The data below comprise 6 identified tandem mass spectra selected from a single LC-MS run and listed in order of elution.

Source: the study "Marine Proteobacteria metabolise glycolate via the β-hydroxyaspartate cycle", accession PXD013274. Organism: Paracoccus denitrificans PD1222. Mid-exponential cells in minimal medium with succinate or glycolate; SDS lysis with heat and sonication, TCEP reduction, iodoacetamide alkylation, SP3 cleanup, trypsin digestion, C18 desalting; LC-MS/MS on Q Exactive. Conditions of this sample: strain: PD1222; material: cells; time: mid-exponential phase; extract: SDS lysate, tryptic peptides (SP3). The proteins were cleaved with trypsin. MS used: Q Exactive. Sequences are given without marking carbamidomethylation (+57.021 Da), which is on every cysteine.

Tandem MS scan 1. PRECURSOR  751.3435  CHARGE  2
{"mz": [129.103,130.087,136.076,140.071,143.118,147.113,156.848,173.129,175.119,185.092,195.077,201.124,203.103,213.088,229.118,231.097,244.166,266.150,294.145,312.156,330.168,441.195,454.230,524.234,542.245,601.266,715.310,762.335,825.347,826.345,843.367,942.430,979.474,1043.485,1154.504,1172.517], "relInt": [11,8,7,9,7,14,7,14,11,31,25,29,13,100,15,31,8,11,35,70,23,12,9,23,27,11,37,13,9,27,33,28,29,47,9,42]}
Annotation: y1 +K (147.113) | y4 +GSY (454.230) | y5 +M[Oxidation] (601.266) | y6 +N (715.310) | y7 +Q (843.367) | y8 +V (942.430) | y9 +T (1043.485) | y10 +E (1172.517) | b2 +ET (231.097) | b3 +V (330.168) | y1-H2O (129.103) | y1-NH3 (130.087) | y7-H2O (825.347) | y7-NH3 (826.345) | y10-H2O (1154.504) | b2-H2O (213.088) | b3-H2O (312.156) | b4-H2O (441.195) | b5-H2O (542.245) | a2 (203.103) | internal-TV-CO (173.129) | internal-TV (201.124) | internal-VE (229.118) | imm Y (136.076)
Putative peptide: ETVETVQNM[Oxidation]GSYK
Certainty: confident, 99%
Chemical formula: C62H100N16O25S; Matched intensity: 75%; Observed mass: 1500.672 Da

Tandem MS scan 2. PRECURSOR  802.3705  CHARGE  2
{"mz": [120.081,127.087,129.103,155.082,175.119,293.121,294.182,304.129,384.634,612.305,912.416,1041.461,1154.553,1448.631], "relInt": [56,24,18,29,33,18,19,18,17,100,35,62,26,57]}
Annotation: y1 +R (175.119) | y5 (612.305) | y8 +GEN (912.416) | y9 +E (1041.461) | y10 +I (1154.553) | b3-H2O (304.129) | imm F (120.081)
Putative peptide: SSFQIEGENPPQDR
Certainty: fairly confident, 90%
Chemical formula: C67H102N20O26; Matched intensity: 64%; Observed mass: 1602.726 Da

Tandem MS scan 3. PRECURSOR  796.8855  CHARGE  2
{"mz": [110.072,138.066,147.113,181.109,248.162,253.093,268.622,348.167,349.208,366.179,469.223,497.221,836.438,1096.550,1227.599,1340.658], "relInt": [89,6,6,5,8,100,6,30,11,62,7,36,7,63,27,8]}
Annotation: y1 +K (147.113) | y2 +T (248.162) | y3 +T (349.208) | y8 (836.438) | y10 +PY (1096.550) | y11 +M (1227.599) | y12 +I (1340.658) | b2 +HD (253.093) | b3 +I (366.179) | b4 +M (497.221) | b3-H2O (348.167) | a4 (469.223) | imm H (110.072)
Putative peptide: HDIMPYTTGIDTTK
Certainty: confident, 99%
Chemical formula: C69H109N17O24S; Matched intensity: 96%; Observed mass: 1591.756 Da

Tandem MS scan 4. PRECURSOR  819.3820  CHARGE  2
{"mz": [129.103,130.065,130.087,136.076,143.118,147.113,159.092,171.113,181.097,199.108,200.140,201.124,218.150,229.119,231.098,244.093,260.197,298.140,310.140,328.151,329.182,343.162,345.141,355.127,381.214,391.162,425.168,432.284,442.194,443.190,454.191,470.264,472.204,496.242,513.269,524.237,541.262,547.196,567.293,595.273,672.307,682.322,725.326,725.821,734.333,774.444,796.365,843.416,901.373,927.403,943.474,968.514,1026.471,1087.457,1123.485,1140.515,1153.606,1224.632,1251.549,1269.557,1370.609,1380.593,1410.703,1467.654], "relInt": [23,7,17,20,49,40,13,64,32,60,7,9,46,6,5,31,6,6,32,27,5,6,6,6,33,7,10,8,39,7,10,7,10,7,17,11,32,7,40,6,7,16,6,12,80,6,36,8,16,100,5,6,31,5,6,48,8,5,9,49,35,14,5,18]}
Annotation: y1 +K (147.113) | y2 +A (218.150) | y3 +Y (381.214) | y4 +W (567.293) | y5 +D (682.322) | y6 +N (796.365) | y7 +M (927.403) | y8 +V (1026.471) | y9 +N (1140.515) | y10 +E (1269.557) | y11 +T (1370.609) | y12 +P (1467.654) | y12(2+) (734.333) | b2 +GL (171.113) | y1-H2O (129.103) | y1-NH3 (130.087) | y2-H2O (200.140) | y2-NH3 (201.124) | y9-NH3 (1123.485) | y10-H2O (1251.549) | y12-H2O(2+) (725.326) | y12-NH3(2+) (725.821) | b6-NH3 (595.273) | a2 (143.118) | internal-PT-H2O (181.097) | internal-PT (199.108) | internal-TE (231.098) | internal-PTE-H2O (310.140) | internal-PTE (328.151) | internal-ENV (343.162) | internal-TEN (345.141) | internal-PTEN (442.194) | internal-PTENV (541.262) | internal-MNDW (547.196) | internal-PTENVM (672.307) | imm Y (136.076) | imm W (159.092)
Putative peptide: GLPTENVMNDWYAK
Certainty: confident, 99%
Chemical formula: C73H108N18O23S; Matched intensity: 82%; Observed mass: 1636.749 Da
Apparently also in the isolation window: AGDLDVTVFQDAAGQGHGAVDTALK (3+), giving b3 (244.093) | y2 (260.197) | y4 (432.284) | b5 (472.204) | y10 (968.514) | y13 (1224.632) | y15 (1410.703)

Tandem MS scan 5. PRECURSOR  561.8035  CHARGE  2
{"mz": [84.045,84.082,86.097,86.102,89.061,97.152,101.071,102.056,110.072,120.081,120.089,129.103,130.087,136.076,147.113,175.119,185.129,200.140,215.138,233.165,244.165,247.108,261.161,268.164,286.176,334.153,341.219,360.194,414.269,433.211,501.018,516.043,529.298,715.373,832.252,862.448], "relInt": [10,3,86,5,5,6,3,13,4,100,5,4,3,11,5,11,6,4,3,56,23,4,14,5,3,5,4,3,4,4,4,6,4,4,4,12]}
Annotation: y1 +K (147.113) | y2 +P (244.165) | y4 +GL (414.269) | y5 +D (529.298) | y6 +W (715.373) | y7 +F (862.448) | b2 +FL (261.161) | y1-H2O (129.103) | y1-NH3 (130.087) | a2 (233.165) | internal-GLP (268.164) | internal-FW (334.153) | imm K-NH3 (84.082) | imm L/I (86.097) | imm F (120.081)
Putative peptide: FLFWDGLPK
Certainty: confident, 99%
Chemical formula: C58H79N11O12; Matched intensity: 73%; Observed mass: 1121.592 Da

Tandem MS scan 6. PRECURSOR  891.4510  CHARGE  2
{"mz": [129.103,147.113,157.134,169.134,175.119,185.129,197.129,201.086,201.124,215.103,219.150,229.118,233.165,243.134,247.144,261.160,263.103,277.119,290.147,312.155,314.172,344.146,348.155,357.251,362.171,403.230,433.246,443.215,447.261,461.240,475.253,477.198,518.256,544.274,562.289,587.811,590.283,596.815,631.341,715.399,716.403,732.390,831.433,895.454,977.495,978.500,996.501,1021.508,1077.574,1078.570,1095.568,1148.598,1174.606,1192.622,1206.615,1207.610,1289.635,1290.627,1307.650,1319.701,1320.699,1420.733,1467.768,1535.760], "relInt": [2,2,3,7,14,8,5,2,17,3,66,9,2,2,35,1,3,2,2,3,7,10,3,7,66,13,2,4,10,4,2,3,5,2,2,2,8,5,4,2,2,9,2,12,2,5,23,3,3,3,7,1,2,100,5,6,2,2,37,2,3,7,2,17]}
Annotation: y1 +R (175.119) | y2 +D (290.147) | y3 +L (403.230) | y4 +D (518.256) | y5 +L (631.341) | y6 +T (732.390) | y7 +Y (895.454) | y8 +T (996.501) | y9 +V (1095.568) | y10 +P (1192.622) | y10(2+) (596.815) | y11 +D (1307.650) | y12 +I (1420.733) | y13 +D (1535.760) | b2 +FV (247.144) | b3 +D (362.171) | b4 +I (475.253) | b5 +D (590.283) | y8-H2O (978.500) | y10-H2O (1174.606) | y10-H2O(2+) (587.811) | y11-H2O (1289.635) | y11-NH3 (1290.627) | a2 (219.150) | a4 (447.261) | a5 (562.289) | internal-PV-CO (169.134) | internal-PV (197.129) | internal-VT (201.124) | internal-VD (215.103) | internal-DI (229.118) | internal-DPV (312.155) | internal-DID (344.146) | internal-VDID (443.215)
Putative peptide: FVDIDPVTYTLDLDR
Certainty: confident, 99%
Chemical formula: C81H124N18O27; Matched intensity: 85%; Observed mass: 1780.887 Da
Apparently also in the isolation window: LAEFIEVFDTEGAPLK (2+), giving y1 (147.113) | b2 (185.129) | b3 (314.172) | y3 (357.251) | b4 (461.240) | y7 (715.399) | y9 (977.495)